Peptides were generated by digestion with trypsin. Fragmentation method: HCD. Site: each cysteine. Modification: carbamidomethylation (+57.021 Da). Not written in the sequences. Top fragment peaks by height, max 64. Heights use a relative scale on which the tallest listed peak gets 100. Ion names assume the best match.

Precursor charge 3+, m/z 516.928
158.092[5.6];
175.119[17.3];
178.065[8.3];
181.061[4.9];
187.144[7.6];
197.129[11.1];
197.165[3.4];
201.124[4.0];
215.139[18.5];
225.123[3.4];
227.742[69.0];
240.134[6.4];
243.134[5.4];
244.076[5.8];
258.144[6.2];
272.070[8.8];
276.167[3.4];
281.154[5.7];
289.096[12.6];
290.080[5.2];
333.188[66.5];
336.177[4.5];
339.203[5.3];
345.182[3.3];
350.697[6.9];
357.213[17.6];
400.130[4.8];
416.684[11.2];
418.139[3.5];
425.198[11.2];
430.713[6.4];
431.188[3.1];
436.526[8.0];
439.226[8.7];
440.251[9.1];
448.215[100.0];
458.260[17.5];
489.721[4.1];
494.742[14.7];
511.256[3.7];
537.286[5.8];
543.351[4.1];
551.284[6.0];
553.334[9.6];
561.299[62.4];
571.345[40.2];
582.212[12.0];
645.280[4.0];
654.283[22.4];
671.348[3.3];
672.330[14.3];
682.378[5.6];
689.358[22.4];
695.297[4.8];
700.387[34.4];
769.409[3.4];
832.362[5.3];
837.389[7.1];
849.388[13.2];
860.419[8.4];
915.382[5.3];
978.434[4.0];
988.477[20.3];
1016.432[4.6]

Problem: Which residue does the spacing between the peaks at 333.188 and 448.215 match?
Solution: Observed 115.027, residue mass 115.027, matched to aspartate (D).

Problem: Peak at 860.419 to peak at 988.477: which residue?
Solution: The gap is 128.058, which matches glutamine (Q), residue mass 128.059.

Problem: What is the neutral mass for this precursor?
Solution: Mass (neutral) 1547.762 Da, computed as (m/z − 1.00728) × 3.

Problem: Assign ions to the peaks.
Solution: 448.215: y4 | 333.188: y3 | 561.299: y5 | 571.345: b5 | 700.387: b6 | 689.358: y6 | 988.477: b8 | 215.139: internal TI | 357.213: b3 | 458.260: b4 | 175.119: y1 | 494.742: b8 2+ | 672.330: y6-NH3 | 849.388: y7 | 289.096: internal CQ | 425.198: y7 2+ | 416.684: y7-NH3 2+ | 197.129: internal TI-H2O | 553.334: b5-H2O | 440.251: b4-H2O | 272.070: internal EC-H2O | 860.419: b7 | 187.144: internal TI-CO | 350.697: b6 2+ | 430.713: b7 2+ | 240.134: b2-H2O | 258.144: b2 | 551.284: b9 2+ | 281.154: y5 2+ | 682.378: b6-H2O | 158.092: y1-NH3 | 339.203: b3-H2O | 832.362: y7-NH3 | 290.080: internal EC | 400.130: internal ECQ-H2O | 336.177: y6-H2O 2+ | 543.351: a5 | 489.721: y8 2+ | 201.124: internal VT | 978.434: y8 | 511.256: parent-NH3 3+ | 418.139: internal ECQ | 276.167: y2 | 345.182: y6 2+ | 671.348: y6-H2O | 431.188: y4-NH3

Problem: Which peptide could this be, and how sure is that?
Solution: KEVTIECQIDGTR (confident, 99%)
Probable second peptide in the scan: ELPGHTGYLSCCR, charge 3, m/z 517.23; its peaks: 243.134: b2 | 582.212: y4 | 695.297: y5 | 915.382: y7 | 1016.432: y8